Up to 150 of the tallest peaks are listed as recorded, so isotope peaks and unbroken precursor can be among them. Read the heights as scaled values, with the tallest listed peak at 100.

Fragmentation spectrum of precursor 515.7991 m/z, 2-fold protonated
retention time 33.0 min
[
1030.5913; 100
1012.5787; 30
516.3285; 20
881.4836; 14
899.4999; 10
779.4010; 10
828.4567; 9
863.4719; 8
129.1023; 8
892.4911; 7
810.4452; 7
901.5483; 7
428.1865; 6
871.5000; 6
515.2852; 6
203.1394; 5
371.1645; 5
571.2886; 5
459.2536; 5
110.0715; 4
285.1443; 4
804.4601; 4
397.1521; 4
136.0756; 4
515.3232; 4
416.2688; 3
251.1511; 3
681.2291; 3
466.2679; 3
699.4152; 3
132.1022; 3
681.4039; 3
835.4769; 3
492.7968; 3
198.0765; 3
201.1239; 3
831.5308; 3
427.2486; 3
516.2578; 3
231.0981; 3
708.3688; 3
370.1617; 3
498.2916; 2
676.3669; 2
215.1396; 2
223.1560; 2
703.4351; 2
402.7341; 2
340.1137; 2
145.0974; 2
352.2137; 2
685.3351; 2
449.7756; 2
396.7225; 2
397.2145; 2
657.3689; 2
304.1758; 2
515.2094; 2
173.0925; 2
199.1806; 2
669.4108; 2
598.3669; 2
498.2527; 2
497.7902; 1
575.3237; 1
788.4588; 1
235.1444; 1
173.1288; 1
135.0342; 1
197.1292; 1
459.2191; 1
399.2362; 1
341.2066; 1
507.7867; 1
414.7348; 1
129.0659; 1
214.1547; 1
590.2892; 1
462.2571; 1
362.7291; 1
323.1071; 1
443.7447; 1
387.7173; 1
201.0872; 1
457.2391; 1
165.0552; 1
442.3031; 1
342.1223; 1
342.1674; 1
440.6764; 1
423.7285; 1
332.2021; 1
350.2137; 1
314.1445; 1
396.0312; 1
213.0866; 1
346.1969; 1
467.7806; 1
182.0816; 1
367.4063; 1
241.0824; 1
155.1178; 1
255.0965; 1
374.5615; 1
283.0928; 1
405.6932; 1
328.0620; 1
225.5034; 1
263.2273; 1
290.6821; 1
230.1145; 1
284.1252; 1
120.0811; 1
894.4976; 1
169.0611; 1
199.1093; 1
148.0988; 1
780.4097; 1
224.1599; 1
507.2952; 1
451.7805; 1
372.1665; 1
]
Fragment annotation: y(1) at 132.10 | y(2) at 203.14 | y(7) at 788.46 | y(8) at 901.55 | b(3) at 399.24 | b(5) at 598.37 | b(6) at 699.42 | b(6) 2+ at 350.21 | b(7) at 828.46 | b(7) 2+ at 414.73 | b(8) at 899.50 | b(5)-H2O 2+ at 290.68 | b(6)-H2O at 681.40 | b(6)-H2O 2+ at 341.21 | b(7)-H2O at 810.45 | b(8)-H2O at 881.48 | a(2) at 215.14 | a(8) at 871.50 | precursor at 1030.59
Possible peptides:
1. ELRKATEAL [99%]
Formula: C44H79N13O15
Theoretical neutral mass: 1029.5819 Da
Mass error: +1.7 ppm
Bonds covered: 7 of 8
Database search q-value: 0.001
Protein: Mitotic-spindle organizing protein 1 (MZT1, Q08AG7)
Position in protein: 66-74
Observed mass: 1029.584 Da
Residues the ladder does not order: K4-A5
Probably co-isolated: SLKLKKDSL (2+, m/z 516.33): b(2) at 201.12 | b(4) at 442.30 | y(4) at 462.26 | y(6) at 703.44 | y(7) at 831.53

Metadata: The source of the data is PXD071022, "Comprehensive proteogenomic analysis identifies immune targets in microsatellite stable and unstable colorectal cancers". The sample was taken from Homo sapiens. Sample details: material: primary tumor tissue (colon); clinical group: colorectal signet ring cell carcinoma; extract: HLA class I peptides (W6/32 immunoprecipitation). No digest: the peptides were measured without adding a protease. The measurements were made on Orbitrap Ascend.